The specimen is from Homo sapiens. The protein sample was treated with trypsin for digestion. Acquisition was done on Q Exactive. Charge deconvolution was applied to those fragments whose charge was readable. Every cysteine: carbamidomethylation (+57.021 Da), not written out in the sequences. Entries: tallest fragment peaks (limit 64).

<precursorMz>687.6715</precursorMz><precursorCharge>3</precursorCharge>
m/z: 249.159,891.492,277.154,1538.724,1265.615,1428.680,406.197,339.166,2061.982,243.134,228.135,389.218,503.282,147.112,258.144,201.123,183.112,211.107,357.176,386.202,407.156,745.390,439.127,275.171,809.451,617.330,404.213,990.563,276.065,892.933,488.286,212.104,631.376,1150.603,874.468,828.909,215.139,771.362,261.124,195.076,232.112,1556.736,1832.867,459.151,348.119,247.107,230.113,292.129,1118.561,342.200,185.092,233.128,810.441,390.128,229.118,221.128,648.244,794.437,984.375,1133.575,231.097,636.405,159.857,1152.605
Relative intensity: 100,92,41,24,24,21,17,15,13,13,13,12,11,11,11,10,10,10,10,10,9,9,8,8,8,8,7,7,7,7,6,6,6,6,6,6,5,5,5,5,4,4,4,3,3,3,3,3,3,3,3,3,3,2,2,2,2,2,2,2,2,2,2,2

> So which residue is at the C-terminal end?
Lysine, K.

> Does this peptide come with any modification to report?
No.

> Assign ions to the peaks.
147.112 (y1 +K); 275.171 (y2 +Q); 404.213 (y3 +E); 503.282 (y4 +V); 631.376 (y5 +K); 794.437 (y6 +Y); 891.492 (y7 +P); 990.563 (y8 +V); 1265.615 (y10 +DC); 1428.680 (y11 +Y); 1556.736 (y12 +Q); 892.933 (y14(2+) +EV); 277.154 (b2 +YL); 406.197 (b3 +E); 258.144 (y2-NH3); 386.202 (y3-H2O); 874.468 (y7-NH3); 1133.575 (y9-NH3); 1538.724 (y12-H2O); 249.159 (a2); 201.123 (internal EV-CO); 211.107 (internal EV-H2O); 215.139 (internal LE-CO); 228.135 (internal VQ); 229.118 (internal EV); 233.128 (internal PY-CO); 243.134 (internal LE); 261.124 (internal PY); 276.065 (internal DC); 292.129 (internal QY); 339.166 (internal EVQ-H2O); 342.200 (internal LEV); 357.176 (internal EVQ); 389.218 (internal PYK); 407.156 (internal QYD); 439.127 (internal YDC); 488.286 (internal VPYK); 617.330 (internal PYKVE); 745.390 (internal PYKVEQ)

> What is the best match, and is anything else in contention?
YLEVQYDCVPYKVEQK (99%)